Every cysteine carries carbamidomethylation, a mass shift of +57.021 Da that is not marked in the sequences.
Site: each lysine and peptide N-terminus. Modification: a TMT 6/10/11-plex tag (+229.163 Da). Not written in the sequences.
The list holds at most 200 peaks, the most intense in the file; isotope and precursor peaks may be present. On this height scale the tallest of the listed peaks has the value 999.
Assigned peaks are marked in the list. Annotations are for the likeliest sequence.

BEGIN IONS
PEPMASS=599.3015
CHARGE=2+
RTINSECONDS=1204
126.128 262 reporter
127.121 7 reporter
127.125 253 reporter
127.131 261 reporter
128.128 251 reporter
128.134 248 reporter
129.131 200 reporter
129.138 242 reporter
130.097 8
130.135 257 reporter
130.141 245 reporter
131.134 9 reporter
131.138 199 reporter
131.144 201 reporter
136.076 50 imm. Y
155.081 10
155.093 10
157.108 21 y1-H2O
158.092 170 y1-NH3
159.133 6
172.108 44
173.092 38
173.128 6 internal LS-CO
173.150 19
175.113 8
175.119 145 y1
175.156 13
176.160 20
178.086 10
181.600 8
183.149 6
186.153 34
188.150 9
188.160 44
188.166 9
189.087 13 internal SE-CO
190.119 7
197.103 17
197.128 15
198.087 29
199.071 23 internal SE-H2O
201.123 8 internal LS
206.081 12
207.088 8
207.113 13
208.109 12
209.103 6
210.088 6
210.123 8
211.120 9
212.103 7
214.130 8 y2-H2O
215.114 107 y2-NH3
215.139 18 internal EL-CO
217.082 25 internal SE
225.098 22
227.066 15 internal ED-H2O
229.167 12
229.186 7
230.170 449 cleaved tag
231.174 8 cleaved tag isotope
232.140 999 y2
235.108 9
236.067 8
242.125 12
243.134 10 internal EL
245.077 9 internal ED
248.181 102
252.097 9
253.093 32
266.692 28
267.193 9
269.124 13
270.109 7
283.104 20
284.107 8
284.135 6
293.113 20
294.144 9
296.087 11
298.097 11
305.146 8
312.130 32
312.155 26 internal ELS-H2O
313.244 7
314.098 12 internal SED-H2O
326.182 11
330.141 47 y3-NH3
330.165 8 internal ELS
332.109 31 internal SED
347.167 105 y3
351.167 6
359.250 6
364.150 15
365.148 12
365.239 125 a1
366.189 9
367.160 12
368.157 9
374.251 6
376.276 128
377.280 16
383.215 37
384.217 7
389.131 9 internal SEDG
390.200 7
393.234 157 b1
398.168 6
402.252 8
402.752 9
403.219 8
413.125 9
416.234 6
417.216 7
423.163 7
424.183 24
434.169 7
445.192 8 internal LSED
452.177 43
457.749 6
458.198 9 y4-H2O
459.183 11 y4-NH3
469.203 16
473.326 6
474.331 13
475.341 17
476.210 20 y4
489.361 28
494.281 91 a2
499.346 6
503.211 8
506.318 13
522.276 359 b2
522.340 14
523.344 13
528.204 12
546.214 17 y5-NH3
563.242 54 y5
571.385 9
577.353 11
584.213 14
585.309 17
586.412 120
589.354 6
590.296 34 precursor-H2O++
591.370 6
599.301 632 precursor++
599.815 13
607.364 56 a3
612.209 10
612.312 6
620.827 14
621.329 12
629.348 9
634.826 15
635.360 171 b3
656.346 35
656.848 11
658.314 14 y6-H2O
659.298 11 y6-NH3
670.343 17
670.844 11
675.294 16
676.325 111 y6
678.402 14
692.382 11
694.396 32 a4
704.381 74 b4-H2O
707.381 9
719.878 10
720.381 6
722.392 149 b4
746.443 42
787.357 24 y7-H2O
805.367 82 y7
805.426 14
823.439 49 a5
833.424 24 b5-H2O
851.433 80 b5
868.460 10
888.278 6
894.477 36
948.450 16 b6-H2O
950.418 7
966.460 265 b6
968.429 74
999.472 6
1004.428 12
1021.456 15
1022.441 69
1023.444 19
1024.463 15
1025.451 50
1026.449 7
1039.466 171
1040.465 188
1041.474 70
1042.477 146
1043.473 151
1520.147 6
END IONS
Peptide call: YELSEDGR
Conf.: 0.99
Theoretical neutral mass: 1196.5876 Da
Cleavages seen: 7 of 7
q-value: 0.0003
Observed mass: 1196.588 Da
Order not fixed by the main ion series: none

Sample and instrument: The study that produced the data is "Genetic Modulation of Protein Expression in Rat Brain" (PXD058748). Sample origin: Rattus norvegicus. Sample details: material: whole brain. Proteolysis: trypsin. MS/MS on Orbitrap Fusion, fragmentation by HCD.